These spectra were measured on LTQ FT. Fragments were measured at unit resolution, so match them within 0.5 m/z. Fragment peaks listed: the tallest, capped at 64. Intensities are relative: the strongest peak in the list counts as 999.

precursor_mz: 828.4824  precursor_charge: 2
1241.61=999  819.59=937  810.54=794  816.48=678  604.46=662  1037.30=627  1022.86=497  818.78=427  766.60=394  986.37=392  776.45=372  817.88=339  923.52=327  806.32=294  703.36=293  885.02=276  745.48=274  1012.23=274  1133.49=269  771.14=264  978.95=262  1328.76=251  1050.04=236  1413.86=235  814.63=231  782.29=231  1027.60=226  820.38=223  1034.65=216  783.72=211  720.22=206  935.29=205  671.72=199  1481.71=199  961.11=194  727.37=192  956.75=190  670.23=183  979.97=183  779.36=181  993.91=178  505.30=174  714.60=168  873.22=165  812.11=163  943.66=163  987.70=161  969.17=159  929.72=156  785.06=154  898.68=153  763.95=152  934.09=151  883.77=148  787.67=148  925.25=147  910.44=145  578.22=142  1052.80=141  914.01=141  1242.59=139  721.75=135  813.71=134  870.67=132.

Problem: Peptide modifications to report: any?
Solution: Yes, this peptide has carbamidomethylation on C14.

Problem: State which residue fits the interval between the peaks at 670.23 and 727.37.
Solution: The residue matching the gap of 57.14 is glycine (G), residue mass 57.02.

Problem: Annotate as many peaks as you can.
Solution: y4 = 505.30, y5 +V = 604.46, y6 +V = 703.36, y7 +L = 816.48, y8 +L = 929.72, y9 +G = 986.37, y12 +PSA = 1241.61, y13 +S = 1328.76, b7 = 670.23, b8 +G = 727.37, b11 +LLV = 1052.80, b15 = 1481.71, b11-H2O = 1034.65, precursor-H2O++ = 819.59, y12 M+1 = 1242.59

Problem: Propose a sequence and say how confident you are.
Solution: LTLSPSAGLLVVLC[Carbamidomethyl]GR - 99%

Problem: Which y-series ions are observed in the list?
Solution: y4, y5, y6, y7, y8, y9, y12 and y13.

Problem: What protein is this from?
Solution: Serine/threonine-protein kinase MRCK gamma (CDC42BPG, Q6DT37), residues 1136 to 1151.

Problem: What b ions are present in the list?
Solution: b7, b8, b11 and b15.